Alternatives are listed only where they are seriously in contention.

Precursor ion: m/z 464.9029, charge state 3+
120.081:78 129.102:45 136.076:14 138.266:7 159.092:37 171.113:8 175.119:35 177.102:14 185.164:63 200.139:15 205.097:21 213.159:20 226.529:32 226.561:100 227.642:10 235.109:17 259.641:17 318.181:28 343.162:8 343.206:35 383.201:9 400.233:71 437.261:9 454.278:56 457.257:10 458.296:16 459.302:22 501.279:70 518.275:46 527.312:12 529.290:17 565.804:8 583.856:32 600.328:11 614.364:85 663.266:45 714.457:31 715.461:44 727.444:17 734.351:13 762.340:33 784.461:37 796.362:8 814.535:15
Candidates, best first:
* DFERDVIPM(+15.99)VR (confident, 99%)
Elemental formula: C60H97N17O19S; Error: +0.1 ppm; Matched intensity: 31%; Bond coverage: 6 of 10; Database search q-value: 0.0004; Source protein: NADP-dependent oxidoreductase domain-containing protein (FOMPIDRAFT_1023018, S8EAD7); Location: 216-226; Precursor neutral mass: 1391.687 Da; Order not shown by the fragments: D1-F2, R4-D5, P8-V10
Peak identities: 120.081 immonium F, 175.119 y1, 227.642 y4-CH4SO^2, 235.109 a2, 259.641 y4^2, 454.278 y4-CH4SO, 501.279 y8^2, 518.275 y4, 565.804 y9^2, 663.266 b5, 762.340 b6

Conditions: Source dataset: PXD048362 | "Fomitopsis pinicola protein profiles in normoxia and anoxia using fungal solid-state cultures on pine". Sample origin: Fomitopsis pinicola. Protease for the digest: trypsin. Instrument of acquisition: Orbitrap Exploris 480.